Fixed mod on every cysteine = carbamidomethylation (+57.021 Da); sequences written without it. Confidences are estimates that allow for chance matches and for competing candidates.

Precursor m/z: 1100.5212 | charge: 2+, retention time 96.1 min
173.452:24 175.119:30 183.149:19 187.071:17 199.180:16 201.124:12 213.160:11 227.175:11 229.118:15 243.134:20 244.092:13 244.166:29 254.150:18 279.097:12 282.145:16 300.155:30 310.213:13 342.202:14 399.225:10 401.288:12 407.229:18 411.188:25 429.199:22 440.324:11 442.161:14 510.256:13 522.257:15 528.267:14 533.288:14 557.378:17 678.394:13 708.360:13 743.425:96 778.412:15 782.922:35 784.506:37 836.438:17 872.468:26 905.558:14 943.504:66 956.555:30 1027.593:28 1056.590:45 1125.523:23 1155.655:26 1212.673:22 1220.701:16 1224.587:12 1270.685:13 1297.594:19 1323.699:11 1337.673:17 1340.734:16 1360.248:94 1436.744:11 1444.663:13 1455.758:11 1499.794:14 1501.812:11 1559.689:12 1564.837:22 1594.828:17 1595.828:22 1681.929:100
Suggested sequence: EGIEVIDFGTNSTESVDYPK [0.99]
Chemical formula: C96H146N22O37 | Bond coverage: 11 of 19 | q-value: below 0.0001 | Species: Fusobacterium nucleatum | Residues whose order the peaks leave open: E1-G2, G9-E14, S15-V16, P19-K20
Peaks accounted for:
187.07 → b2
244.17 → y2
282.15 → b3-H2O
300.16 → b3
407.23 → y3
411.19 → b4-H2O
429.20 → b4
510.26 → b5-H2O
522.26 → y4
528.27 → b5
708.36 → y6
1297.59 → y12
1444.66 → y13
1559.69 → y14

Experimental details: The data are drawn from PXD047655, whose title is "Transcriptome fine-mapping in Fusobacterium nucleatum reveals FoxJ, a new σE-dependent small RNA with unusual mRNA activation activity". The sample comes from Fusobacterium nucleatum subsp. nucleatum ATCC 23726. Recorded for this sample: strain: ATCC 23726; material: cells; genome: NZ_CP028109.1. The peptides come from proteins digested with trypsin. Measured on Orbitrap Fusion (HCD).